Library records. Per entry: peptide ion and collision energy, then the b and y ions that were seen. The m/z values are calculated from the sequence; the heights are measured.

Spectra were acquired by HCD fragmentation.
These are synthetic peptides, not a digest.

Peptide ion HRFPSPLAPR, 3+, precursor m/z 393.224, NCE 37
147.587 18 b2++
175.119 92 y1+
221.121 34 b3++
269.648 11 b4++
272.172 45 y2+
277.176 9 y5++
294.167 63 b2+
313.164 25 b5++
343.209 73 y3+
361.690 11 b6++
441.236 45 b3+
456.293 91 y4+
520.804 9 y9++
538.288 2 b4+
553.346 100 y5+
625.320 15 b5+
640.378 14 y6+
737.430 4 y7+

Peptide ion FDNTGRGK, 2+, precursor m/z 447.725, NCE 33
147.113 7 y1+
204.134 9 y2+
259.656 3 y5++
263.103 29 b2+
316.677 13 y6++
360.235 2 y3+
374.191 15 y7++
377.146 5 b3+
417.257 42 y4+
518.305 50 y5+
632.347 100 y6+
691.316 2 b6+
747.374 84 y7+

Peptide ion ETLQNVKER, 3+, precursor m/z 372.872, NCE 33
175.119 80 y1+
216.632 3 y3++
231.098 3 b2+
266.166 10 y4++
304.162 51 y2+
323.188 21 y5++
387.217 30 y6++
432.257 100 y3+
443.759 28 y7++
531.325 51 y4+
645.368 85 y5+
773.426 21 y6+

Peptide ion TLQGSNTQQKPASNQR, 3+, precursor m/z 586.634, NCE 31
175.119 2 y1+
215.139 27 b2+
336.675 6 y6++
343.198 4 b3+
400.722 4 y7++
417.220 2 y3+
464.752 2 y8++
504.252 8 y4+
528.781 2 y9++
575.290 3 y5+
579.305 7 y10++
636.326 6 y11++
671.341 1 b13++
672.342 52 y6+
679.842 13 y12++
708.353 100 y13++
772.382 95 y14++
800.437 8 y7+
828.924 2 y15++
928.496 5 y8+
1056.554 2 y9+

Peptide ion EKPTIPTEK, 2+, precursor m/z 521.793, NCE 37
147.113 6 y1+
258.145 9 b2+
276.155 9 y2+
377.203 7 y3+
393.224 14 y7++
456.245 19 b4+
474.256 100 y4+
569.329 2 b5+
587.340 11 y5+
688.388 8 y6+
767.430 4 b7+
785.440 35 y7+

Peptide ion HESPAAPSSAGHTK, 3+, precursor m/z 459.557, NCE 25
267.109 15 b2+
345.664 8 b7++
354.141 14 b3+
392.701 100 y8++
428.220 11 y9++
513.278 9 y5+
522.231 55 b5+
593.268 87 b6+
600.310 21 y6+
687.342 27 y7+
784.395 33 y8+

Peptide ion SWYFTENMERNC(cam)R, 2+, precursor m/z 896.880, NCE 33
175.119 20 y1+
274.119 100 b2+
335.150 3 y2+
437.182 29 b3+
449.193 14 y3+
490.213 35 y7++
554.735 4 y8++
584.250 4 b4+
605.294 12 y4+
678.793 8 y10++
760.324 21 y11++
853.364 10 y12++
979.420 3 y7+

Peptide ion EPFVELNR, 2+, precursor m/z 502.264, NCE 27
175.119 4 y1+
289.162 13 y2+
315.682 2 y5++
389.216 7 y6++
402.246 34 y3+
437.743 7 y7++
531.289 100 y4+
630.357 31 y5+
777.425 31 y6+

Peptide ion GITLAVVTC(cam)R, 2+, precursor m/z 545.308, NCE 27
171.113 19 b2+
175.119 7 y1+
272.160 37 b3+
335.150 7 y2+
409.731 2 y7++
436.197 25 y3+
456.282 12 b5+
460.255 4 y8++
535.266 61 y4+
555.350 7 b6+
634.334 81 y5+
654.419 2 b7+
705.371 100 y6+
818.455 23 y7+
919.503 20 y8+

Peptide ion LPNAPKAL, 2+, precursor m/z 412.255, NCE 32
132.102 20 y1+
203.139 17 y2+
211.144 9 b2+
214.647 1 y4++
311.190 1 b6++
325.187 5 b3+
331.234 10 y3+
346.708 5 b7++
355.713 100 y7++
396.224 6 b4+
428.287 71 y4+
499.324 30 y5+
613.367 46 y6+
621.372 2 b6+
692.409 2 b7+
710.420 23 y7+